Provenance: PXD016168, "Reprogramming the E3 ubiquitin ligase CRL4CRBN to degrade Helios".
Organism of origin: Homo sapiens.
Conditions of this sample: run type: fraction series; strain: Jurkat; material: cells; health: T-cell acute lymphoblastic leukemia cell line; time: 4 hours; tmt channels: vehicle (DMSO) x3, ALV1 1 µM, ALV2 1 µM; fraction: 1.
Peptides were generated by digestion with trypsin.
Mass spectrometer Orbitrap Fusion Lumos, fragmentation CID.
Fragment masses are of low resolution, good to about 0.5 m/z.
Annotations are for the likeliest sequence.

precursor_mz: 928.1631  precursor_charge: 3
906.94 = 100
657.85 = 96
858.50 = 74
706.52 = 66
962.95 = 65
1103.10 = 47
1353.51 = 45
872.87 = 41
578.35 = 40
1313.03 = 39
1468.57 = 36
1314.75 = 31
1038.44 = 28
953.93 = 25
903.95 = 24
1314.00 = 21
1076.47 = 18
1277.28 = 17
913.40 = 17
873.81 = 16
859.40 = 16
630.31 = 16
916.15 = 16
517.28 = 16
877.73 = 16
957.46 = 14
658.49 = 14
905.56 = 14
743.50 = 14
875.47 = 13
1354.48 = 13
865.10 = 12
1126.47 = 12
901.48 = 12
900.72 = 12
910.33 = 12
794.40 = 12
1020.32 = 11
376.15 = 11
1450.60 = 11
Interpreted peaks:
376.15 → y1 or a2
517.28 → b3
578.35 → y3
630.31 → b4
657.85 → b8²⁺
706.52 → b9²⁺
743.50 → b5
794.40 → y5
858.50 → b6
859.40 → b6+i
872.87 → b11²⁺
913.40 → y11²⁺
953.93 → y12-H2O²⁺
957.46 → b7
962.95 → y12²⁺
1038.44 → y7
1103.10 → b15²⁺
1314.75 → b8
1450.60 → y10-H2O
1468.57 → y10
Peptide candidates:
* (+229.16)-SSILLDVK(+229.16)PW(+31.99)DDETDMAK(+229.16)	probable, 85%
* other	unlikely, 15%
Modified residues: a TMT 6/10/11-plex tag on the N-terminus, a TMT 6/10/11-plex tag on K8, dioxidation on W10 and a TMT 6/10/11-plex tag on K18 | Chemical formula: C114[13C]12H203N24[15N]3O40S | Theoretical neutral mass: 2781.4715 Da | Share of listed intensity explained: 61% | Precursor neutral mass: 2781.467 Da | Order taken from the database: S1-I3, W10-D11, D12-E13, T14-D15, M16-K18